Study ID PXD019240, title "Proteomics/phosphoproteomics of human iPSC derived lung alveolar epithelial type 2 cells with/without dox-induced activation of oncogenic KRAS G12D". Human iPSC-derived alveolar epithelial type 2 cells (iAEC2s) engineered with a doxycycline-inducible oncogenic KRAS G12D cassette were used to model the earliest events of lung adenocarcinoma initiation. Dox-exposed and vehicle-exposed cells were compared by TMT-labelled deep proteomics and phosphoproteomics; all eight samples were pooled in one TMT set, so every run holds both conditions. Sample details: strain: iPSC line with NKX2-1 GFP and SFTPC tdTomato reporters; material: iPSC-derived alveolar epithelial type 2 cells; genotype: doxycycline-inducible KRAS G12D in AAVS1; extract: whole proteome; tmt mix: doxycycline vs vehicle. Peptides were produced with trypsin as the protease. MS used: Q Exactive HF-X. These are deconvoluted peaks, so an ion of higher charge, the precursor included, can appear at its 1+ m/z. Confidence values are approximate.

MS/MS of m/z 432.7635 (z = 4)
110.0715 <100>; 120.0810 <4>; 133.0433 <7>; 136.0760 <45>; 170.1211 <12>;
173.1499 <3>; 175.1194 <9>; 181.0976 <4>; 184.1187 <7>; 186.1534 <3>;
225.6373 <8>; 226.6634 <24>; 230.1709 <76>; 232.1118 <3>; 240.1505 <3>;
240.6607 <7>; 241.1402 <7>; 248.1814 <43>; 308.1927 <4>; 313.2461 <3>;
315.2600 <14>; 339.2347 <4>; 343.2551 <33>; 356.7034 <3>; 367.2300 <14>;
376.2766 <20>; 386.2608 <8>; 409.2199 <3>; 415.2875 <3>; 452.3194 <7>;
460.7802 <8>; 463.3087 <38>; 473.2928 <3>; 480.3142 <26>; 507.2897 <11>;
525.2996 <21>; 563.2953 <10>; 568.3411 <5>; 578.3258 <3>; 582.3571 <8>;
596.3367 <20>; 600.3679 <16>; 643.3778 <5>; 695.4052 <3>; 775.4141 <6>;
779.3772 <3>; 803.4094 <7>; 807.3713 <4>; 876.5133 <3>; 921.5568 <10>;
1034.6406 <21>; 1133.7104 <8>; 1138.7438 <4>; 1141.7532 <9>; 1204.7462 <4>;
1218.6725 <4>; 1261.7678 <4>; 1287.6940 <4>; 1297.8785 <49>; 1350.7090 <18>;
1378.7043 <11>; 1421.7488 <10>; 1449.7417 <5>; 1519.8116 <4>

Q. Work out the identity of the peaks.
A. 175.1194 y1 | 409.2199 y3 | 563.2953 y5 | 460.7802 y6 2+ | 367.2300 b1 | 184.1187 b1 2+ | 525.2996 b3 | 596.3367 b4 | 695.4052 b5 | 225.6373 b2-H2O 2+ | 507.2897 b3-H2O | 578.3258 b4-H2O | 339.2347 a1 | 568.3411 a4 | 110.0715 imm. H | 120.0810 imm. F | 230.1709 whole tag

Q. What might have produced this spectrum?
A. [TMT6plex]-HTGAVLK[TMT6plex]GPFSR (prob. 99%)

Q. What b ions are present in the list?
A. b1, b3, b4 and b5.

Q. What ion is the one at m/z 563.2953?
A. m/z 563.2953 is due to y5, that is, the last 5 residues (GPFSR), charge 1+.